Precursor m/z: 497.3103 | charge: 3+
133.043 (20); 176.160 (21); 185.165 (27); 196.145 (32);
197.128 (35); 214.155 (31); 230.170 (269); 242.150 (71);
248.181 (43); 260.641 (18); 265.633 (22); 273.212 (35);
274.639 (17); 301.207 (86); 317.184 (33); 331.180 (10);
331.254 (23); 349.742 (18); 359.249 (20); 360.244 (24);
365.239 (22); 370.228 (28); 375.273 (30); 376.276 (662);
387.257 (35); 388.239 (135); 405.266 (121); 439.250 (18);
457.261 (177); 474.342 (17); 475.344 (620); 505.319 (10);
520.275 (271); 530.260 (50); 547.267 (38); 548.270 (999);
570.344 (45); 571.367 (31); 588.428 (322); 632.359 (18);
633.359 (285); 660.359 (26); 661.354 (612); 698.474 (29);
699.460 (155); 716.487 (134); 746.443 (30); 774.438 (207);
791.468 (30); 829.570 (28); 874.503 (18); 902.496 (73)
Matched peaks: 133.043 is immonium C(cam); 214.155 is LQ-CO internal; 230.170 is intact tag; 242.150 is LQ internal; 273.212 is a1; 301.207 is b1; 359.249 is y1-NH3; 360.244 is a2; 370.228 is b2-H2O; 376.276 is y1; 388.239 is b2; 475.344 is y2; 520.275 is a3; 530.260 is b3-H2O; 548.270 is b3; 588.428 is y3; 633.359 is a4; 661.354 is b4; 698.474 is y4-H2O; 699.460 is y4-NH3; 716.487 is y4; 746.443 is a5; 774.438 is b5; 829.570 is y5; 874.503 is a6; 902.496 is b6
Peptide call: (tmt)-ASC(cam)ILQLVK(tmt)
Confidence in the match: secure
Not ruled out: -
Modifications: a TMT 6/10/11-plex tag on the N-terminus, carbamidomethylation on C3 and a TMT 6/10/11-plex tag on K9
Chemical formula: C61[13C]8H122N14[15N]2O17S
Calculated mass: 1488.9104 Da
Precursor error: -0.9 ppm
Bonds covered: 8 of 8
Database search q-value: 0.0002
Source protein: AP-3 complex subunit delta-1 (AP3D1, O14617)
Species: Homo sapiens
Precursor neutral mass: 1488.909 Da

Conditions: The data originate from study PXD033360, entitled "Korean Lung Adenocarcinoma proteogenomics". Organism: Homo sapiens. Proteolysis was carried out with trypsin. The instrument was Q Exactive, and the fragmentation method was HCD.